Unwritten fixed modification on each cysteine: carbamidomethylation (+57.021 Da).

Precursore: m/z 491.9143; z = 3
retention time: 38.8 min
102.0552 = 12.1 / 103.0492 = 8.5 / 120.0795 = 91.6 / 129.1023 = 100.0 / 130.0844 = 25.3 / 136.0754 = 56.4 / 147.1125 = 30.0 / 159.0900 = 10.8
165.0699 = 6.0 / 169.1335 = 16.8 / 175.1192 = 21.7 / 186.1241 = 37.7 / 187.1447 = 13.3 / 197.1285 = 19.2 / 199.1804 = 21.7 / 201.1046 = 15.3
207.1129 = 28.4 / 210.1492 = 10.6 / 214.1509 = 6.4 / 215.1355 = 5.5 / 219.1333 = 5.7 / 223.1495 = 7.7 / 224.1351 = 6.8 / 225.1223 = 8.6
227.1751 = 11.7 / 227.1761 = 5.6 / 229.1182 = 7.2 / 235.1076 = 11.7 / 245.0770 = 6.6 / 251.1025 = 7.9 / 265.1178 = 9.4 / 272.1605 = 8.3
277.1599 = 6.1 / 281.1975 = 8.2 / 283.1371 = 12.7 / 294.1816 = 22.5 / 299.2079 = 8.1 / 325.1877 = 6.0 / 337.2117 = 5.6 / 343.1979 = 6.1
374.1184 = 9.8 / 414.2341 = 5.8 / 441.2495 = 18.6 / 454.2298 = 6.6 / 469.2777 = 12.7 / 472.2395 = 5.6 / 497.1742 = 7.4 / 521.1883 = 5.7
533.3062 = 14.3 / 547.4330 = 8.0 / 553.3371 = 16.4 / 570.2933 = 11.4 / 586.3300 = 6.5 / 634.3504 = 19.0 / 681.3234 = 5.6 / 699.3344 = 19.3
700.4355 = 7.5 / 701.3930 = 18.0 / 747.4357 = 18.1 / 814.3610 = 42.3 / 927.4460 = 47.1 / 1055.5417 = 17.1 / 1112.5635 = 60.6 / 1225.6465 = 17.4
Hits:
  M(ox)TIGKIDEEFFK, 99%
PTMs: oxidation on M1 | Mass error: -0.7 ppm | Backbone bonds with an ion: 10 of 11 | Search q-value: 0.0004 | Protein match: Gamma-tubulin complex component (LOC112286005, A0A2K1K833) | Protein positions: 868-879 | Order not fixed by the main ion series: M1-T2
Labelled peaks: y1 +K 147.1125, y2 +F 294.1816, y3 +F 441.2495, y4 +E 570.2933, y5 +E 699.3344, y6 +D 814.3610, y7 +I 927.4460, y8 +K 1055.5417, y9 +G 1112.5635, y10 +I 1225.6465, y1-H2O 129.1023, y1-NH3 130.0844, y5-H2O 681.3234, internal TIG 272.1605, internal IGK 299.2079, internal DEE 374.1184, internal GKID 414.2341, internal DEEF 521.1883, imm E 102.0552, imm F 120.0795

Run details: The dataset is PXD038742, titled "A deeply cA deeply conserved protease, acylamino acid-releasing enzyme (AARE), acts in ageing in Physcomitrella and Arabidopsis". Sample conditions: organism: Physcomitrella patens. Proteolytic enzyme: trypsin. Acquisition was done on Q Exactive.